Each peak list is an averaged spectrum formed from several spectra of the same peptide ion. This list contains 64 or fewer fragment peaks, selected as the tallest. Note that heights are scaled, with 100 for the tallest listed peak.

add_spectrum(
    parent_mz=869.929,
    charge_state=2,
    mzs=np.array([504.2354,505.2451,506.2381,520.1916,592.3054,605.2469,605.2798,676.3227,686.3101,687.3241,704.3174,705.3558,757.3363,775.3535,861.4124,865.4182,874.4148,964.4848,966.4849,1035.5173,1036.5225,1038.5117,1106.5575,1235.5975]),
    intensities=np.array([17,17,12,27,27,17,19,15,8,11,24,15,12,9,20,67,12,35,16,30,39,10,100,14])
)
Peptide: GLADFEAAVC[Carbamidomethyl]LC[Carbamidomethyl]TAIK (prob. 90%)
Bond coverage: 6 of 15; Order not fixed by the main ion series: G1-F5, C10-L11, C12-K16
Labelled peaks: 592.31 y5, 865.42 y7, 964.48 y8, 1035.52 y9, 1106.56 y10, 1235.60 y11, 504.24 b5, 704.32 b7, 775.35 b8, 874.41 b9, 686.31 b7-H2O, 757.34 b8-H2O, 676.32 a7, 861.41 prec-NH3²⁺, 1036.52 y9+i

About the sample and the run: Sampled organism(s): Zea mays. The data were collected using CID fragmentation.